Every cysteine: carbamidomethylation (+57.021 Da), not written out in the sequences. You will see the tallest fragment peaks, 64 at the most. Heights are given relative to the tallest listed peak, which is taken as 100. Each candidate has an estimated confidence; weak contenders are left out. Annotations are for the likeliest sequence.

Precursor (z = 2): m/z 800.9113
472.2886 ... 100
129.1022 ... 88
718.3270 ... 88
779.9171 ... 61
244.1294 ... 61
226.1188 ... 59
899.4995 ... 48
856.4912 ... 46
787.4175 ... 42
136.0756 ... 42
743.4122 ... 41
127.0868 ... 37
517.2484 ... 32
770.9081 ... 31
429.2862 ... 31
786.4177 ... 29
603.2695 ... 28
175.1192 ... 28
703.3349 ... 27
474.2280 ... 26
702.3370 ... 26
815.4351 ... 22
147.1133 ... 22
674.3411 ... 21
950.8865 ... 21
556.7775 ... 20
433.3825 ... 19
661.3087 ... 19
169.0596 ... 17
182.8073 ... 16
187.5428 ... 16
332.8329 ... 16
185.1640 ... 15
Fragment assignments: {"472.2886": "y4", "129.1022": "y1-H2O", "244.1294": "b2", "226.1188": "b2-H2O", "899.4995": "y8", "743.4122": "y13++", "786.4177": "y7", "603.2695": "b5", "474.2280": "b4", "702.3370": "b6", "815.4351": "b7", "147.1133": "y1", "674.3411": "a6"}
Top candidate: DKTEEVIAENPGK[Carbamyl]K (0.85)
PTMs: carbamylation on K13
Chemical formula: C67H113N19O26
Theoretical neutral mass: 1599.8104 Da
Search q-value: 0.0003

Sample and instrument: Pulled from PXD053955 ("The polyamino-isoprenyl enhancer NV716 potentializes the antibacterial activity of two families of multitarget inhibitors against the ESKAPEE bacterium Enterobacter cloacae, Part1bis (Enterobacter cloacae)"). Organism of origin: Enterobacter cloacae. Cells treated overnight with probe plus NV716 were bead-lysed, clicked to desthiobiotin-PEG3-azide and enriched on streptavidin. Proteins ran briefly into a NuPAGE gel and were trypsin digested. LC-MS/MS ran on a Q Exactive Plus with HCD, label-free quantification. Sample details: strain: ATCC 23355; material: cell lysate; extract: streptavidin enrichment of click-labelled proteins. Enzyme: trypsin. Measured on Q Exactive Plus. Peaks come from MaxQuant's processed lists, in which most multiply charged fragments are given as 1+.